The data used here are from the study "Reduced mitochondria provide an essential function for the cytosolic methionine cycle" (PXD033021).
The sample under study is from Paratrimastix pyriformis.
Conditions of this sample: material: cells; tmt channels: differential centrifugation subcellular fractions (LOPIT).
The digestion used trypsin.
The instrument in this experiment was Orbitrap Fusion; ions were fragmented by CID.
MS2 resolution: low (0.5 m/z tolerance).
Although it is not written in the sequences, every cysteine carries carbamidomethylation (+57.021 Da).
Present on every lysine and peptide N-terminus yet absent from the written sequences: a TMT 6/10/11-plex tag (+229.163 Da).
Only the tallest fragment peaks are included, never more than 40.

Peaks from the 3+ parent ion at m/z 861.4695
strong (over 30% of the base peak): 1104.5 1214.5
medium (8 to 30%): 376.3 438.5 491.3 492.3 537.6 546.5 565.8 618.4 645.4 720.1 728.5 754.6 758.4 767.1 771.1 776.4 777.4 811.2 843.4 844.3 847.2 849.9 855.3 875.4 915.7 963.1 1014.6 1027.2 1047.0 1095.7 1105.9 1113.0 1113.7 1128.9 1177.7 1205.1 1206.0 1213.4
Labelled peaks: y1 +K at 376.3, y2 +D at 491.3, y12++ at 811.2, y18++ at 1113.0, b4 at 645.4, b5 +M at 776.4, b6 +V at 875.4, b18++ at 1104.5, y7-NH3 at 1014.6, b5-H2O at 758.4, y5++ or b6++ at 438.5
Putative peptide: ETANMVSFLTEVVGIRDDK
Conf.: high
Could also be: none in contention
Chemical formula: C107[13C]8H190N26[15N]2O36S | Precursor mass error: +1.5 ppm | Cleavages seen: 7 of 18 | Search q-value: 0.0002 | Protein match: ornithine carbamoyltransferase (PAPYR_676, M4QW99) | Order not fixed by the main ion series: T2-N4, F8-D17